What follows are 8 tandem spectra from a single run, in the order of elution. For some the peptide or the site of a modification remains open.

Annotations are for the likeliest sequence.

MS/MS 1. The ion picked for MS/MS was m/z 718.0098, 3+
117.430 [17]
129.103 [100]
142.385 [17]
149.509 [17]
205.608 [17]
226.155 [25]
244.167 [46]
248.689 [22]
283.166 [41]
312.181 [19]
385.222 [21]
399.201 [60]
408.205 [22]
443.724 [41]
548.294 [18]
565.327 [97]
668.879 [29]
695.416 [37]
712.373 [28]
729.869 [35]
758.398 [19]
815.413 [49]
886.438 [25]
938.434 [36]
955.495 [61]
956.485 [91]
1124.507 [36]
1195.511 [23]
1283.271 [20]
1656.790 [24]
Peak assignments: 312.181: y2 +HR; 565.327: y5 +PGV; 283.166: y5++; 938.434: y8 +EED; 1124.507: y10 +GE; 1195.511: y11 +A; 758.398: b8; 815.413: b9 +G; 408.205: b9++; 886.438: b10 +A; 443.724: b10++; 548.294: y5-NH3; 399.201: b9-H2O++
Candidates:
- RAETAAASGAAAGEEEDPGVHR	0.90

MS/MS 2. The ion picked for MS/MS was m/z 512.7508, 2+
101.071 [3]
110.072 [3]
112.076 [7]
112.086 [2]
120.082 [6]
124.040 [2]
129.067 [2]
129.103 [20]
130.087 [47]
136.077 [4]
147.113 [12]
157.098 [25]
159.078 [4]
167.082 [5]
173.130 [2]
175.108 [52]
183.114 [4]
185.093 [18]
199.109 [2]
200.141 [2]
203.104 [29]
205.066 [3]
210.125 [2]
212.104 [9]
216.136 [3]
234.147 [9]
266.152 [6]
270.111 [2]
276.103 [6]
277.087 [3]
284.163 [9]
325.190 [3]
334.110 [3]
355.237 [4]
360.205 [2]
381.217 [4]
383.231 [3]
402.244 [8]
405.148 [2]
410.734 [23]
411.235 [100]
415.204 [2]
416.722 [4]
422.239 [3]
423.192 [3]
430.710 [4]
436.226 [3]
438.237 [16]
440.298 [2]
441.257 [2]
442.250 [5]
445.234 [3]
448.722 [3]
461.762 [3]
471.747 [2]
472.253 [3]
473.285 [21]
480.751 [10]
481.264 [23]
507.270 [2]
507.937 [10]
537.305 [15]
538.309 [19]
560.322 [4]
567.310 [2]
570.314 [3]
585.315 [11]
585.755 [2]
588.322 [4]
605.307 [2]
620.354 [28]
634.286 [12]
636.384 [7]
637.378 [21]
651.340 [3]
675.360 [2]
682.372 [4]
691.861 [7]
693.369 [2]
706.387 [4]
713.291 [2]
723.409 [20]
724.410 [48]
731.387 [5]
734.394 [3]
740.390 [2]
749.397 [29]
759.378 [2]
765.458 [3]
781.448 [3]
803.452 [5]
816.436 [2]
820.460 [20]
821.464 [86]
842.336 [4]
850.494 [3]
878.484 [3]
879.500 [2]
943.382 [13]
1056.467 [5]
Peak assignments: 402.244: y3 +NRL; 473.285: y4 +A; 620.354: y5 +F; 749.397: y6 +E; 448.722: y7++ +M[Oxidation]; 129.067: b2 +AG; 276.103: b3 +M[Oxidation]; 405.148: b4 +E; 731.387: y6-H2O; 416.722: y7-CH4SO++; 212.104: b3-CH4SO; 101.071: a2; 480.751: precursor-CH4SO++; 112.086: immonium R-NH3; 120.082: immonium F
Candidates:
- AGM[Oxidation]EFANRL	0.90

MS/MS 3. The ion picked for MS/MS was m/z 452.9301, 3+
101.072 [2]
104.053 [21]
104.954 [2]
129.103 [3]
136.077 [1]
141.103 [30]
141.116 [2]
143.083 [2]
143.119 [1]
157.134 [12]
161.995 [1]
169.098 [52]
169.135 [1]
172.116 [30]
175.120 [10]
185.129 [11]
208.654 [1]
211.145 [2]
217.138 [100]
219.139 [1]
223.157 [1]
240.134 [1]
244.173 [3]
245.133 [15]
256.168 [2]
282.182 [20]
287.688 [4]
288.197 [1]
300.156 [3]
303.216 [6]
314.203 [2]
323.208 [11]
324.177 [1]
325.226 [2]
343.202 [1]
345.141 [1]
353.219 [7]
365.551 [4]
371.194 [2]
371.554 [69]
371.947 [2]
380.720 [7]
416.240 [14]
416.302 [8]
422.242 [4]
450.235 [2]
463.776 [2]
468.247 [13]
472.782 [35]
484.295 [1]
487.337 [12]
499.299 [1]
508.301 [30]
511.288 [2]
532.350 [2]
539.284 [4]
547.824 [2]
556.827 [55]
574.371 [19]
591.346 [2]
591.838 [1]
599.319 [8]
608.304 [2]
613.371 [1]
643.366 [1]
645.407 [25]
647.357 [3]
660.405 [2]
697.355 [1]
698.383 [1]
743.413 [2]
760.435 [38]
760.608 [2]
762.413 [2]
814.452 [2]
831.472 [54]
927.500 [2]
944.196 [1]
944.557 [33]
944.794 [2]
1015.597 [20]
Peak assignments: 175.120: y1 +R; 303.216: y2 +K; 416.302: y3 +L; 208.654: y3++; 487.337: y4 +A; 244.173: y4++; 574.371: y5 +S; 287.688: y5++; 645.407: y6 +A; 323.208: y6++; 760.435: y7 +D; 380.720: y7++; 831.472: y8 +A; 416.240: y8++; 944.557: y9 +L; 472.782: y9++; 1015.597: y10 +A; 508.301: y10++; 556.827: y11++ +P; 371.554: y11+++; 613.371: y12++ +L; 245.133: b2 +ML; 591.838: b12++; 314.203: y6-H2O++; 743.413: y7-NH3; 814.452: y8-NH3; 463.776: y9-H2O++; 499.299: y10-H2O++; 547.824: y11-H2O++; 324.177: b3-H2O; 217.138: a2; 141.103: int(PA-CO); 157.134: int(AL-CO); 169.098: int(PA); 185.129: int(AL); 211.145: int(LP); 256.168: int(ALA); 282.182: int(LPA); 300.156: int(LAD); 343.202: int(ASAL); 345.141: int(ADAS); 353.219: int(PALA); 371.194: int(ALAD); 468.247: int(PALAD); 539.284: int(PALADA); 104.053: immonium M
Candidates:
- MLPALADASALKR	0.99
Likely interfering peptide: RIDVDVQTGKVK [z=3] - 532.350: y5; 599.319: b5; 660.405: y6; 698.383: b6; 927.500: b8

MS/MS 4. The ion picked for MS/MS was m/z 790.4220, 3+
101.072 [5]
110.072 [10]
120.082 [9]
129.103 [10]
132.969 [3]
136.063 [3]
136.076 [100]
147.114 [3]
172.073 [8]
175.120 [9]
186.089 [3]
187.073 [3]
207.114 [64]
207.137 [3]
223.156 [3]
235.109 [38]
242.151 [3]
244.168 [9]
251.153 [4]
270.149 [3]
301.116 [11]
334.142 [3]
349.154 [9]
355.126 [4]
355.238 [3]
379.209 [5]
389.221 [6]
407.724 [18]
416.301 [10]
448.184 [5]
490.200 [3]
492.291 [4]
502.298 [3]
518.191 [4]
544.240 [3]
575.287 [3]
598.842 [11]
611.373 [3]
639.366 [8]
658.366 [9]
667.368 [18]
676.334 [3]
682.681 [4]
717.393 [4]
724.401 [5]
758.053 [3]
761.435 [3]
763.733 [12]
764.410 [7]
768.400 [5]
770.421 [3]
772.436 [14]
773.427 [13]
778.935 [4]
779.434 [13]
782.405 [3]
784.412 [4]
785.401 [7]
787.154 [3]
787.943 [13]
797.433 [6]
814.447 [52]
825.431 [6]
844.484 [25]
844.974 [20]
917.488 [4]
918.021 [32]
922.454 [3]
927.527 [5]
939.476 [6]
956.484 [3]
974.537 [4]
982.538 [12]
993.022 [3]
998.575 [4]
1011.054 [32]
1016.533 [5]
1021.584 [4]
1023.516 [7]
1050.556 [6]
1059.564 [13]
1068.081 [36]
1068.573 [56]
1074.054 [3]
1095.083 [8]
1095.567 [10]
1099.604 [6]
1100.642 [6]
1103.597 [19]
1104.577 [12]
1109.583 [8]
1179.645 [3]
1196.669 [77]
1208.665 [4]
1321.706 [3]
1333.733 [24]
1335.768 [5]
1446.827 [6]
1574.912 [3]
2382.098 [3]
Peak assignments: 175.120: y1 +R; 416.301: y3 +KL; 717.393: y6 +GED; 814.447: y7 +P; 407.724: y7++; 927.527: y8 +I; 998.575: y9 +A; 1099.604: y10 +T; 1196.669: y11 +P; 598.842: y11++; 1333.733: y12 +H; 667.368: y12++; 1446.827: y13 +I; 787.943: y14++ +Q; 844.484: y15++ +I; 918.021: y16++ +F; 982.538: y17++ +E; 1011.054: y18++ +G; 1068.081: y19++ +N; 1103.597: y20++ +A; 235.109: b2 +YA; 349.154: b3 +N; 797.433: y7-NH3; 1179.645: y11-NH3; 658.366: y12-H2O++; 778.935: y14-H2O++; 779.434: y14-NH3++; 1059.564: y19-NH3++; 1095.083: y20-NH3++; 518.191: b5-NH3; 207.114: a2; 784.412: precursor-H2O+++; 172.073: int(NG); 186.089: int(AN); 187.073: int(GE); 223.156: int(IH-CO); 242.151: int(IQ); 251.153: int(IH); 270.149: int(PTA); 301.116: int(NGE); 334.142: int(GEF); 355.238: int(IQI); 379.209: int(QIH); 389.221: int(FIQ); 448.184: int(NGEF); 101.072: immonium Q; 110.072: immonium H; 120.082: immonium F; 136.076: immonium Y; 1068.573: y19++ M+1
Candidates:
- YANGEFIQIHPTAIPGEDKLR	0.99

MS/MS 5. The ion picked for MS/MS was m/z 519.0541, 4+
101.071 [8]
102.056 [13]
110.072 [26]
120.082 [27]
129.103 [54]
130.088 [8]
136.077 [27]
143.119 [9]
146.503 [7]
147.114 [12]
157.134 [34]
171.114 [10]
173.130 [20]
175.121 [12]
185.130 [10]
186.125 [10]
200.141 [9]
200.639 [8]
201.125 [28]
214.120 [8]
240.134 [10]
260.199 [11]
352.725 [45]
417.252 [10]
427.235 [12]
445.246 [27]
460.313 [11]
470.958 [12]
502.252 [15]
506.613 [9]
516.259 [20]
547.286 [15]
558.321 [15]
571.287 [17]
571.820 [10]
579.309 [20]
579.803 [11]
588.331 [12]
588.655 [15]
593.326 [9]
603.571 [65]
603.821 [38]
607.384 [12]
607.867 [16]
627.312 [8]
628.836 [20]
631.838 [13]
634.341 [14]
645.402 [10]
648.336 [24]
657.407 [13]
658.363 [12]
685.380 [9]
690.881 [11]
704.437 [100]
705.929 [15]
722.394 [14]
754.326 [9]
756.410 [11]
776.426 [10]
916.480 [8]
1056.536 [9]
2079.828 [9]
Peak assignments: 147.114: y1 +K; 260.199: y2 +I; 460.313: y4 +SL; 607.384: y5 +F; 704.437: y6 +P; 352.725: y6++; 201.125: b2 +VT; 571.820: b11++; 628.836: b12++ +N; 685.380: b13++ +I; 129.103: y1-H2O; 130.088: y1-NH3; 240.134: b3-H2O; 173.130: a2; 427.235: int(VNVN); 445.246: int(IPFS); 120.082: immonium F
Candidates:
- VTGDKSNKVNVNIPFSLIK	0.90

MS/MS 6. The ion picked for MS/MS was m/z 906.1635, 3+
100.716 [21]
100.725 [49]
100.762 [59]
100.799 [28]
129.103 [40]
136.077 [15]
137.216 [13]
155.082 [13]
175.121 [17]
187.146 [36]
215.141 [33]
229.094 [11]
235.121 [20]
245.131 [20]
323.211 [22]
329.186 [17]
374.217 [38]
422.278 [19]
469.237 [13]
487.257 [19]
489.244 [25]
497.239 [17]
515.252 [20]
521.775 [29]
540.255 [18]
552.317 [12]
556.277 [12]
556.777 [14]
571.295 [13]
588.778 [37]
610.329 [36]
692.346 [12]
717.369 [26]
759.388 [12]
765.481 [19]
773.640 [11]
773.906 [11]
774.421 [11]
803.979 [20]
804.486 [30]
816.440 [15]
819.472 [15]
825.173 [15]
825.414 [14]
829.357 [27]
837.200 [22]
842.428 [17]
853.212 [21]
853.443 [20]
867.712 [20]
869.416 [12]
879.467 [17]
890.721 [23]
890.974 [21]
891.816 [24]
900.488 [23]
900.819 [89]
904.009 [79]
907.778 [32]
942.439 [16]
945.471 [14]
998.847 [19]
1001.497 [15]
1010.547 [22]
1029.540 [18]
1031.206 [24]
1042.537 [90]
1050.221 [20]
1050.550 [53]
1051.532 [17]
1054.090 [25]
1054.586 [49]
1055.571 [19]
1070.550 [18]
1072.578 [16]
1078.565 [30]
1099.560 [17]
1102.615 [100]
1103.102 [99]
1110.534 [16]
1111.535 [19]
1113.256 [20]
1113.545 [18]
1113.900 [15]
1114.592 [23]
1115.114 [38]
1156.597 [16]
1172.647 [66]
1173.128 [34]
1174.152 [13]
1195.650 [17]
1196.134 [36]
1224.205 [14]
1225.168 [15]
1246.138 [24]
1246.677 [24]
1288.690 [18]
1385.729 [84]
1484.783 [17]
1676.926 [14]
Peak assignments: 175.121: y1 +R; 374.217: y3 +QA; 489.244: y4 +D; 1110.534: y11; 610.329: b6; 803.979: b15++; 1114.592: b22++; 853.443: b8-NH3; 900.488: precursor-NH3+++; 804.486: b15++ M+1; 1111.535: y11 M+1
Candidates:
- RALGPDFLLVTPGIRPPGSAPDDQAR	0.60

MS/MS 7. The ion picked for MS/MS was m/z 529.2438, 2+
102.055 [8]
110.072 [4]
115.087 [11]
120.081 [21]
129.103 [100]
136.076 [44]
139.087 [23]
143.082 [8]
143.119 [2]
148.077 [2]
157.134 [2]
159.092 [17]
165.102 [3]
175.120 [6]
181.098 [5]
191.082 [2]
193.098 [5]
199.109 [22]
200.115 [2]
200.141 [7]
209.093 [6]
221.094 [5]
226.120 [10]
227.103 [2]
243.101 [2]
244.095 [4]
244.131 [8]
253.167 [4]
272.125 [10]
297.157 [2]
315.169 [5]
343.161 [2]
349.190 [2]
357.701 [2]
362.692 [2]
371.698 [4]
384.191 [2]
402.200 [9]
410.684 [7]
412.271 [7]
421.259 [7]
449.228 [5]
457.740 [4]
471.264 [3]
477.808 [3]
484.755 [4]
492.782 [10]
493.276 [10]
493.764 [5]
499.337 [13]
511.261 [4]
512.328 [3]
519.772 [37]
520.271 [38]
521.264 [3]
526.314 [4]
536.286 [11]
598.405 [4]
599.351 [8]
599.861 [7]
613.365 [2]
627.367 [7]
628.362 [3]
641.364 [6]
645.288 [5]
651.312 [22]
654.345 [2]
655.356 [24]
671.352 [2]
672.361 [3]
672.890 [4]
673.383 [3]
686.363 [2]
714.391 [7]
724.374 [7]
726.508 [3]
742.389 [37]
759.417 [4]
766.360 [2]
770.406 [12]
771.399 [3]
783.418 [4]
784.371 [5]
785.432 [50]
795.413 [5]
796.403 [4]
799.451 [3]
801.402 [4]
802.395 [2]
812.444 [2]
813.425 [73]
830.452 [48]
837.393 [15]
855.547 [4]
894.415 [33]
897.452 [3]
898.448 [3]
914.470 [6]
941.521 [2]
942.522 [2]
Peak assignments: 175.120: y1 +R; 421.259: y3 +FV; 536.286: y4 +D; 651.312: y5 +D; 837.393: y6 +W; 894.415: y7 +G; 221.094: b2 +YG; 410.684: y6-NH3++; 193.098: a2; 120.081: immonium F; 136.076: immonium Y; 159.092: immonium W
Candidates:
- YGWDDFVR	0.99
Likely interfering peptide: LRLEEEFGGEVEKVPVKR [z=4] - 499.337: y4; 598.405: y5; 641.364: b5; 770.406: b6; 855.547: y7

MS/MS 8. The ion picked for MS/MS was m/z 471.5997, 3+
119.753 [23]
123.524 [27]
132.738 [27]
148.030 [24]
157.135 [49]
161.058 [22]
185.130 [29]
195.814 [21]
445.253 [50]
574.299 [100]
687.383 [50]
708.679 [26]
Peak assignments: 445.253: y4; 574.299: y5 +E; 687.383: y6 +L; 185.130: b2 +AL; 157.135: a2
Candidates:
- ALDIAEILEQARA	0.90

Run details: Source species: Acididesulfobacillus acetoxydans. The sample: strain: DSM 29876; material: cells; medium: anoxic basal medium with glycerol and yeast extract; time: mid-exponential phase; treatment: sulfate as electron acceptor (20 mM sulfate). The digest was prepared with trypsin. The peptide ions were fragmented by HCD; the mass spectrometer was Orbitrap Exploris 480.